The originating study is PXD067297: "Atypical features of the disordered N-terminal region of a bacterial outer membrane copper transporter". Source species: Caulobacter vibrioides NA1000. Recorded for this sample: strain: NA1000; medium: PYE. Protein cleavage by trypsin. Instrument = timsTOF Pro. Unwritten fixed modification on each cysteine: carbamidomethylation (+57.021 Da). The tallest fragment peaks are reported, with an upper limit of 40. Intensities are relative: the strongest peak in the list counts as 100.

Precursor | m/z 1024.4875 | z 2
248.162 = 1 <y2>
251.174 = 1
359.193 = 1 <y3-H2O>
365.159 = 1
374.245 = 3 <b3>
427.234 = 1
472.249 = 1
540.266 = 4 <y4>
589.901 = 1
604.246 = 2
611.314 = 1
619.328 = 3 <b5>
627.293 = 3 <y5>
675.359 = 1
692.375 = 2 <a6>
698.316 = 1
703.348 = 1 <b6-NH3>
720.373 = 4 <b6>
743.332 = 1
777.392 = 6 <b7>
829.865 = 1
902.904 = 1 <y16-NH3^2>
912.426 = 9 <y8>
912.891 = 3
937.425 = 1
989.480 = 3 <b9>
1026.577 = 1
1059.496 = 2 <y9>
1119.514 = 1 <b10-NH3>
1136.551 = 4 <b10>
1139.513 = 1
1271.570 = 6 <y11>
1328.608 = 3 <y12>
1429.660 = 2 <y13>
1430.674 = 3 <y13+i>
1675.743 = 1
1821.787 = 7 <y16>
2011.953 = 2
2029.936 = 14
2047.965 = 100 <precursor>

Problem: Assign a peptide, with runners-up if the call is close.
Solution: ILFMNTGPDFPTSSYETK [99%]

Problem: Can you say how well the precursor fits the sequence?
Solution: Referenced to the computed m/z of 1024.4877, the error is -0.2 ppm.

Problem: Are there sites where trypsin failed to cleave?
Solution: No missed cleavages.

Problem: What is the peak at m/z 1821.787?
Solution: m/z 1821.787 corresponds to y16, i.e. the last 16 residues (FMNTGPDFPTSSYETK), charge 1+.